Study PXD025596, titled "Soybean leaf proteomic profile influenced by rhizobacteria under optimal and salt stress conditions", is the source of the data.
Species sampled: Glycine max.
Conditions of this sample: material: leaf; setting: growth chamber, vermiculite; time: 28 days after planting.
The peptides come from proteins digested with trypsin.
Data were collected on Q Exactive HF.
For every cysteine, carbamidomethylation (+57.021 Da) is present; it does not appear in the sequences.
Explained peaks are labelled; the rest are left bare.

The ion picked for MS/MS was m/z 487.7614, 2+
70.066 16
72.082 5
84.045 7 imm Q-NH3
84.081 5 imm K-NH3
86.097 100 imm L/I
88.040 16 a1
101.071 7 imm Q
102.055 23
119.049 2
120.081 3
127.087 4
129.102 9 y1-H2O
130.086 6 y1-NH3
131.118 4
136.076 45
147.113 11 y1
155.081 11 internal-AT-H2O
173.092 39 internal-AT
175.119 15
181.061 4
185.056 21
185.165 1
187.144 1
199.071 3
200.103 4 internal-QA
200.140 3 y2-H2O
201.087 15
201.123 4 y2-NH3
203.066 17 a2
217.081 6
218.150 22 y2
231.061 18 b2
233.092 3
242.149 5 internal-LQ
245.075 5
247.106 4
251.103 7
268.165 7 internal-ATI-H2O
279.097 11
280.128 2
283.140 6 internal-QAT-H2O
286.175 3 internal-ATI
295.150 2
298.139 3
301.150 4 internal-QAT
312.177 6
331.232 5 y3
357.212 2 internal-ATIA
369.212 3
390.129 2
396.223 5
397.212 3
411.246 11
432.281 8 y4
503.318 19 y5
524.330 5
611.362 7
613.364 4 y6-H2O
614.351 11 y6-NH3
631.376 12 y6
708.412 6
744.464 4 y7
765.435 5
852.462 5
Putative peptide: DDLQATIAK
Reliability: 0.99
PTMs: none; Theoretical neutral mass: 973.5080 Da; Precursor error: +0.2 ppm; Cleavages seen: 7 of 8; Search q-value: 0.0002; Organism: Glycine max; Order not shown by the fragments: none
Looks chimeric with: AEYDESGPSIVHR (3+, m/z 487.23): 175.119: y1, 201.087: b2, 312.177: y2, 411.246: y3, 524.330: y4, 611.362: y5, 708.412: y6, 765.435: y7, 852.462: y8